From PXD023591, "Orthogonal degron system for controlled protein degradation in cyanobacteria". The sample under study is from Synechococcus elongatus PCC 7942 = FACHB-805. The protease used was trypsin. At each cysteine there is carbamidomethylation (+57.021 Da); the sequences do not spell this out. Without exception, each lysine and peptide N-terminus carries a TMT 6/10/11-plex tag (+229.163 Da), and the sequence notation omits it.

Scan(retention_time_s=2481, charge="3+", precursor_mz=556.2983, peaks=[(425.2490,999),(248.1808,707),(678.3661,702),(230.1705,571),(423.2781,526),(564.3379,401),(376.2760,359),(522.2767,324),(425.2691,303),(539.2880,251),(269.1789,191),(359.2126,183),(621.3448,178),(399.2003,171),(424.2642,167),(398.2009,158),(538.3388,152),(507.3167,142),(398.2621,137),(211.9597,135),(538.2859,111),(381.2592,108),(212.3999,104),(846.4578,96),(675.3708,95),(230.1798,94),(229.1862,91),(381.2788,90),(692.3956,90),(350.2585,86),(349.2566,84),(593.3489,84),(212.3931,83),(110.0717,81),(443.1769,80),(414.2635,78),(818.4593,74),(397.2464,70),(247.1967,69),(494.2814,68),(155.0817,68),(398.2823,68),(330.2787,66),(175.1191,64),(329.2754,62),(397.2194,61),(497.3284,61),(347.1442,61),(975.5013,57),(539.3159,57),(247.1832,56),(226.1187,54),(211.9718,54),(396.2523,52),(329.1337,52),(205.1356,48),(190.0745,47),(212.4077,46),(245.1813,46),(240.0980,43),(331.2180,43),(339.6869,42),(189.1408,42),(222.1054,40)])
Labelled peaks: 226.1187 -> int. GPA, 230.1705 -> intact tag, 331.2180 -> a1, 359.2126 -> b1, 376.2760 -> y1, 494.2814 -> a2, 507.3167 -> y2, 522.2767 -> b2, 564.3379 -> y3, 593.3489 -> a3, 621.3448 -> b3, 675.3708 -> y4-NH3, 678.3661 -> b4, 692.3956 -> y4, 818.4593 -> a6, 846.4578 -> b6, 975.5013 -> b7
Peptide: EYVGPAEQGMK (prob. 99%)
Mods: only the fixed ones
Formula: C68[13C]8H121N15[15N]2O22S
Calculated mass: 1665.8802 Da
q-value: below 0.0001
Protein's organism: Synechococcus elongatus